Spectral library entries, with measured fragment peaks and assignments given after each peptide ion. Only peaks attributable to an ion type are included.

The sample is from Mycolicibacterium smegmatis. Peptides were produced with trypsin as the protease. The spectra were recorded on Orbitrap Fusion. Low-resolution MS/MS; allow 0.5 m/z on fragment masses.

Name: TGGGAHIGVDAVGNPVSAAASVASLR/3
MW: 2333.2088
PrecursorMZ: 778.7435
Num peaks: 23
159.1 267 b2+
175.2 425 y1+
453.3 272 a6+
481.3 286 b6+
545.4 289 y5+
632.4 466 y6+
703.5 486 y7+
704.5 205 y7+ isotope
756.4 166 y8-H2O+
774.4 401 y8+
775.5 191 y8+ isotope
845.6 326 y9+
846.5 206 y9+ isotope
932.5 999 y10+
933.4 496 y10+ isotope
936.4 327 b11+
937.5 166 b11+ isotope
1031.6 293 y11+
1035.5 195 b12+
1092.6 189 b13+
1128.7 261 y12+
1129.7 197 y12+ isotope
1206.6 460 b14+
Conf.: 0.99

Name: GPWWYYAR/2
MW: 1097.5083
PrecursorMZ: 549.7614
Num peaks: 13
127.0 494 a2+
136.1 805 immonium Y
155.2 402 b2+
157.0 453 y1-H2O+
159.0 999 immonium W
175.1 772 y1+
228.1 312 y2-H2O+
246.1 153 y2+
313.3 356 a3+
341.2 398 b3+
572.3 789 y4+
758.4 912 y5+
944.4 640 y6+
Conf.: 0.99